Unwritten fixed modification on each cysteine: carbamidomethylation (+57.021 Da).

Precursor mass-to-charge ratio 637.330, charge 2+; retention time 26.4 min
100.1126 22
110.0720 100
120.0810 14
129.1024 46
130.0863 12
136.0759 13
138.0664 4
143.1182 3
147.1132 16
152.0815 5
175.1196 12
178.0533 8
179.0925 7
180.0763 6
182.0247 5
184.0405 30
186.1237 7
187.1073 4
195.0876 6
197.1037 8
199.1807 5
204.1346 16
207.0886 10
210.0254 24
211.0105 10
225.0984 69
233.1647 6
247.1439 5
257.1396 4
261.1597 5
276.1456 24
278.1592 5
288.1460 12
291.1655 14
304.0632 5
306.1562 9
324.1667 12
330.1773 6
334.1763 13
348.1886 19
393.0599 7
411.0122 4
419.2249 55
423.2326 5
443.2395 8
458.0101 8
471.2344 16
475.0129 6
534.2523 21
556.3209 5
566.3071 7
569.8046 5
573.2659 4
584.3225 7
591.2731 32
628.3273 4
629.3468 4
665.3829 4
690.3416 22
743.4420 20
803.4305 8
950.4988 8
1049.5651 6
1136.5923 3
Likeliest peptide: HSVFIVGN(+0.98)AGSGK
Conf.: high
Mods: deamidation on N8
Chemical formula: C56H88N16O18
Calculated mass: 1272.6463 Da
Explained intensity: 69%
Bond coverage: 12 of 12
Protein match: Dynein axonemal heavy chain 17 (DNAH17, Q9UFH2)
Measured neutral mass: 1272.645 Da
Order not shown by the fragments: none
Labelled peaks: 110.0720 [Imm-H]; 120.0810 [Imm-F]; 129.1024 [y1-H2O]; 130.0863 [y1-NH3]; 147.1132 [y1]; 186.1237 [y2-H2O]; 187.1073 [y2-NH3]; 197.1037 [a2]; 204.1346 [y2]; 207.0886 [b2-H2O]; 225.0984 [b2]; 233.1647 [int. FI-CO]; 247.1439 [int. VF]; 261.1597 [int. FI]; 291.1655 [y3]; 306.1562 [b3-H2O]; 324.1667 [b3]; 330.1773 [y4-H2O]; 334.1763 [int. SVF]; 348.1886 [y4]; 419.2249 [y5]; 443.2395 [a4]; 471.2344 [b4]; 534.2523 [y6]; 556.3209 [a5]; 566.3071 [b5-H2O]; 573.2659 [y7-H2O]; 584.3225 [b5]; 591.2731 [y7]; 628.3273 [precursor-H2O^2]; 665.3829 [b6-H2O]; 690.3416 [y8]; 803.4305 [y9]; 950.4988 [y10]; 1049.5651 [y11]; 1136.5923 [y12]

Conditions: Sampled organism(s): Homo sapiens. Sample details: material: ejaculated spermatozoa. Cleaved with trypsin. Peptide fragmentation: HCD.